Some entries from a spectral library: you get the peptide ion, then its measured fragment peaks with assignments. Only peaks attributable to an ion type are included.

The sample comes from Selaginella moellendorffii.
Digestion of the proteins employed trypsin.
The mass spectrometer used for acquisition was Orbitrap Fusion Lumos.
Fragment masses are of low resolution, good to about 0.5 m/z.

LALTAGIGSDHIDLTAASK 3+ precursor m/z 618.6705
(527.26 13) (b6)
(579.57 13) (y11++)
(664.56 13) (y13++)
(693.22 62) (y14++)
(728.74 45) (y15++)
(779.26 66) (y16++)
(835.79 100) (y17++)
Estimated probability: 99%

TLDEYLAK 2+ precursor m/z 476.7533
(187.19 13) (a2)
(215.24 13) (b2)
(426.45 3) (y7++)
(459.39 8) (b4)
(460.40 2) (b4 isotope)
(494.51 2) (y4)
(623.56 3) (y5)
(738.53 100) (y6)
(739.56 37) (y6 isotope)
(806.63 2) (b7)
(851.66 4) (y7)
(852.71 2) (y7 isotope)
Estimated probability: 99%

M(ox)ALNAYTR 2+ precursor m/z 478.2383
(191.22 7) (a2)
(219.18 15) (b2)
(276.26 9) (y2)
(332.26 27) (b3)
(439.37 22) (y3)
(440.30 5) (y3 isotope)
(446.48 100) (b4)
(447.34 5) (b4 isotope)
(469.62 55) (precursor-H2O++)
(510.38 23) (y4)
(511.37 5) (y4 isotope)
(517.36 11) (b5)
(624.49 82) (y5)
(625.46 25) (y5 isotope)
(737.51 68) (y6)
(738.56 19) (y6 isotope)
(808.63 13) (y7)
Estimated probability: 99%